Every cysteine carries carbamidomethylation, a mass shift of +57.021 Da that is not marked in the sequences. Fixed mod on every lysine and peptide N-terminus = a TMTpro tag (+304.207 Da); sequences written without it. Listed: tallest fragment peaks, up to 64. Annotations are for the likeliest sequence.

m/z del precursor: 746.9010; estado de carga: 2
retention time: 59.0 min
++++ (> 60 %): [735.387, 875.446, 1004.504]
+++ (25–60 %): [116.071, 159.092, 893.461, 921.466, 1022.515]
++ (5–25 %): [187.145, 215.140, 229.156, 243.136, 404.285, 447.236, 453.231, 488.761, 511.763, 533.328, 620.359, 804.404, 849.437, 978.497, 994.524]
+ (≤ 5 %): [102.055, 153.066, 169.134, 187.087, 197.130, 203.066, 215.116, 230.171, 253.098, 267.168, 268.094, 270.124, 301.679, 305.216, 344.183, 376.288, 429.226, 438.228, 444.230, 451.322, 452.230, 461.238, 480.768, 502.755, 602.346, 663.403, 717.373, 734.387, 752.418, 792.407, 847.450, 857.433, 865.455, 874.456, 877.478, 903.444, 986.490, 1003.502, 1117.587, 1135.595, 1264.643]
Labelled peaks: 102.06 imm. E, 116.07 y1, 159.09 imm. W, 187.15 int(TI-28), 197.13 int(TI-18), 203.07 int(SD), 215.14 int(TI), 229.16 y2, 243.14 int(IE), 305.22 cleaved tag, 344.18 int(TIE), 376.29 a1, 404.29 b1, 533.33 b2, 602.35 b3-18, 620.36 b3, 717.37 b4-18, 735.39 b4, 921.47 b5, 994.52 a6, 1004.50 b6-18, 1022.52 b6, 1117.59 b7-18, 1135.60 b7, 1264.64 b8
Best match: VESDWTIELP
Reliability: very strong, 99%
Calculated monoisotopic mass: 1491.7782 Da; Matched intensity: 69%; Protein: Branched-chain-amino-acid aminotransferase, cytosolic (Bcat1, P24288); Protein positions: 377-386; Observed mass: 1491.787 Da; Stretches of unproven order: none

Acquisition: Sampled organism(s): Mus musculus. The proteins underwent trypsin digestion. The data come from Orbitrap Fusion Lumos.